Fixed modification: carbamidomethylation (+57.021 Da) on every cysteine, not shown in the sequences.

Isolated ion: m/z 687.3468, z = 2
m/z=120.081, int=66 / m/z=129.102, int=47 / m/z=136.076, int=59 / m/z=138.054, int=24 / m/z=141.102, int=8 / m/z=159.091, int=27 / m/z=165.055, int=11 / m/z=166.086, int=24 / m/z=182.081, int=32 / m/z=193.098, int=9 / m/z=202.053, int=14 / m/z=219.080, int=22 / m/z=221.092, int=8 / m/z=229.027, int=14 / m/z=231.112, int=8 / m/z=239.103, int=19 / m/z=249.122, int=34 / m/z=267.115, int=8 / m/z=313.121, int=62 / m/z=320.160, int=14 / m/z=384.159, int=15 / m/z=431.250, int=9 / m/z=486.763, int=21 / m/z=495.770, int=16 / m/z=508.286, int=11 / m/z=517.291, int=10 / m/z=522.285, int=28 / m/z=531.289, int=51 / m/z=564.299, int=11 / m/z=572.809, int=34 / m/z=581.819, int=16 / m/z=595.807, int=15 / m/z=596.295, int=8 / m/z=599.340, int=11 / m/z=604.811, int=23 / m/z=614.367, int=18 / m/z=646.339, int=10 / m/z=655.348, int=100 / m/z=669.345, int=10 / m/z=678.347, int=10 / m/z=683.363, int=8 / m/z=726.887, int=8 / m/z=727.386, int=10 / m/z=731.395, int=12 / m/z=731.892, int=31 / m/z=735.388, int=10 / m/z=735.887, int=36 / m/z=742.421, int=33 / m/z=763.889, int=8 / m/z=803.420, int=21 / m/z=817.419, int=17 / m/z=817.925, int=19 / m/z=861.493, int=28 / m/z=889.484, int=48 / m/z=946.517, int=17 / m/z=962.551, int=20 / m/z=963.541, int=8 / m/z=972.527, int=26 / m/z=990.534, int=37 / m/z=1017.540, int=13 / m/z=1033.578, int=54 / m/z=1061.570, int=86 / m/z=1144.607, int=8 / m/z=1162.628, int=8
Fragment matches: 166.086 is y1 +F, 313.121 is y2 +M[+15.9949], 384.159 is y3 +A, 614.367 is b5, 742.421 is b6 +Q, 889.484 is b7 +F, 990.534 is b8 +T, 495.770 is b8++, 1061.570 is b9 +A, 531.289 is b9++, 604.811 is b10++ +M[+15.9949], 249.122 is y2-CH4SO, 320.160 is y3-CH4SO, 972.527 is b8-H2O, 486.763 is b8-H2O++, 522.285 is b9-H2O++, 1144.607 is b10-CH4SO, 595.807 is b10-H2O++, 596.295 is b10-NH3++, 861.493 is a7, 1033.578 is a9, 655.348 is precursor-CH4SO++, 678.347 is precursor-H2O++, 120.081 is imm F
Sequences that fit:
* KRISEQFTAM[+15.9949]F [99%]
Mods: oxidation on M10
Molecular formula: C61H96N16O18S
Monoisotopic mass: 1372.6809 Da
Matched intensity: 55%
Bonds covered: 6 of 10
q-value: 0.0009
Specificity: one end was not made by the enzyme

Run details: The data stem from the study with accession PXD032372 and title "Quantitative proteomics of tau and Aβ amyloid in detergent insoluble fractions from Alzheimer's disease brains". This one is from Homo sapiens. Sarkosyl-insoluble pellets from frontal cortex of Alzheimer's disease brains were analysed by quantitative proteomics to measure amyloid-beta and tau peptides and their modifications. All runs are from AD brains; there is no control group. Sample details: material: frontal cortex; clinical group: Alzheimer's disease. Enzyme used for proteolysis: Lys-N. Fragment spectra were generated by HCD and measured on Orbitrap Eclipse.